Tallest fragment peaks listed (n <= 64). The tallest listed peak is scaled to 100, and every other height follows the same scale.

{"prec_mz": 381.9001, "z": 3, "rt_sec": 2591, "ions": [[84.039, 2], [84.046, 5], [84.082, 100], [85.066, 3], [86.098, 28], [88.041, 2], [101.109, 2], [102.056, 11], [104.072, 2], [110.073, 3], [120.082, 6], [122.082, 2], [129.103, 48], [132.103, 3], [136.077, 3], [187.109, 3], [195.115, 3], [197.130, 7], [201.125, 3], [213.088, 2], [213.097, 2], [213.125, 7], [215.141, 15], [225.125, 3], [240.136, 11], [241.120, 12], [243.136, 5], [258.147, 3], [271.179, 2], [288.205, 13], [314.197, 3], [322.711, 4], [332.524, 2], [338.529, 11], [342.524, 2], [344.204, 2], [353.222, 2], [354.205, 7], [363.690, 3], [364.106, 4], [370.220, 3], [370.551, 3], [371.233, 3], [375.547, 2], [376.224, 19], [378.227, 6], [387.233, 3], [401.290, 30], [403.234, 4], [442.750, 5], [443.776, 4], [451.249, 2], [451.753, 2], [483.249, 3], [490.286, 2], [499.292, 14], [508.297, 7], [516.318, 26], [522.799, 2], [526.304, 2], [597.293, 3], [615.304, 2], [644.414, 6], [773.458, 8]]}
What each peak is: y(1) 132.103, y(2) 288.205, y(3) 401.290, y(4) 516.318, y(5) 644.414, y(5)^2+ 322.711, y(6) 773.458, y(6)^2+ 387.233, y(7)^2+ 443.776, y(8)^2+ 508.297, b(2) 258.147, b(3) 371.233, y(2)-NH3 271.179, y(4)-NH3 499.292, y(5)-NH3^2+ 314.197, y(6)-H2O^2+ 378.227, b(2)-H2O 240.136, b(2)-NH3 241.120, b(3)-H2O 353.222, b(3)-NH3 354.205, b(4)-NH3 483.249, b(6)-NH3^2+ 363.690, a(1) 101.109, p-NH3^3+ 376.224, int EI-CO 215.141, int EI-H2O 225.125, int EI 243.136, Imm-E-H2O 84.046, Imm-K-NH3 84.082, Imm-L/I 86.098, Imm-D 88.041, Imm-E 102.056
Possible peptides:
* KEIEKDLRL [99%]
PTMs: none | Calculated monoisotopic mass: 1142.6659 Da | Intensity explained: 71% | Bonds covered: 8 of 8 | Protein: WASH complex subunit 4 (WASHC4, Q2M389) | Protein positions: 678-686 | Protein's organism: Homo sapiens

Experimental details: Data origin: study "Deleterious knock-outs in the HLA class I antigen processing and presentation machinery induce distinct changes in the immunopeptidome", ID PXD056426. The material is from Homo sapiens. The sample: strain: HAP1; material: cultured cells; extract: HLA class I immunopeptides (W6/32 immunoprecipitation). The spectra come from peptides that were not subjected to protease digestion. The instrument was Q Exactive HF, and the fragmentation method was HCD.